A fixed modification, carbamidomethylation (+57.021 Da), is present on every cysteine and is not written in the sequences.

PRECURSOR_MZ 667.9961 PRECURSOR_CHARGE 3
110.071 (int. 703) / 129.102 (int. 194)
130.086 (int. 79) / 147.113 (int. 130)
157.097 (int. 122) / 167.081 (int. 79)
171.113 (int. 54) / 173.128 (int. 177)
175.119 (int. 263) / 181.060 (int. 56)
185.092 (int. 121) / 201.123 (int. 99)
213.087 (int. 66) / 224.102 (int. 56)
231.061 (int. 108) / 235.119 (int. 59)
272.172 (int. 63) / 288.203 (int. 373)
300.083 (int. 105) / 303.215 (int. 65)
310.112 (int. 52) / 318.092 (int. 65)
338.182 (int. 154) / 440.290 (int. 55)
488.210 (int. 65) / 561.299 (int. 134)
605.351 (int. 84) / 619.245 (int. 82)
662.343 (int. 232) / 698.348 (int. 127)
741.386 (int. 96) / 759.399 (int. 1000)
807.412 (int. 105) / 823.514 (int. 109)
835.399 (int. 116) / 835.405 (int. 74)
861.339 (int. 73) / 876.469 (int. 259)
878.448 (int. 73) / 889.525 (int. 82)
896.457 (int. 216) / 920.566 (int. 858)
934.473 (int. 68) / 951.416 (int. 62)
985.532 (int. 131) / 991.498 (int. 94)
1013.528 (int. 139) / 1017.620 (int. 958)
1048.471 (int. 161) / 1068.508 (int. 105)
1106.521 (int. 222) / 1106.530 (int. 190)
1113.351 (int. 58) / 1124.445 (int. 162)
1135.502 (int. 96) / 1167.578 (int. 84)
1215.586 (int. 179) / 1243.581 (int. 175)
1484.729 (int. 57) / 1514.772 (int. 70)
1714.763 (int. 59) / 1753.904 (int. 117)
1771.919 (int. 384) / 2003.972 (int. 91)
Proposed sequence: DDTRPIHVGDHPTSGELR
Reliability: very high, 99%
Modifications: none
Error: +0.0 ppm
Precursor neutral mass: 2000.966 Da
Peaks accounted for: 110.07 [imm. H], 129.10 [VG-CO internal], 157.10 [VG internal], 175.12 [y1], 231.06 [b2], 235.12 [HP internal], 288.20 [y2], 310.11 [GDH internal], 488.21 [b4], 561.30 [y5], 662.34 [y6], 698.35 [b6], 741.39 [y7-H2O], 759.40 [y7], 807.41 [a7], 835.41 [b7], 878.45 [y8-H2O], 896.46 [y8], 934.47 [b8], 991.50 [b9], 1068.51 [y10], 1106.52 [b10], 1167.58 [y11], 1215.59 [a11], 1243.58 [b11], 1514.77 [y14], 1714.76 [b16], 1753.90 [y16-H2O], 1771.92 [y16]

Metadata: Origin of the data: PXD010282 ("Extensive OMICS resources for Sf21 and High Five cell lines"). Species listed for the study: Spodoptera frugiperda and Trichoplusia ni. Experimental condition: strain: Sf21; material: cells; extract: tryptic peptides, high pH reversed-phase prefractionated; method: MaxQuant Andromeda peak list, HCD FTMS. Cleavage enzyme: trypsin. Fragment m/z values are singly charged equivalents where a charge could be assigned, and as recorded otherwise.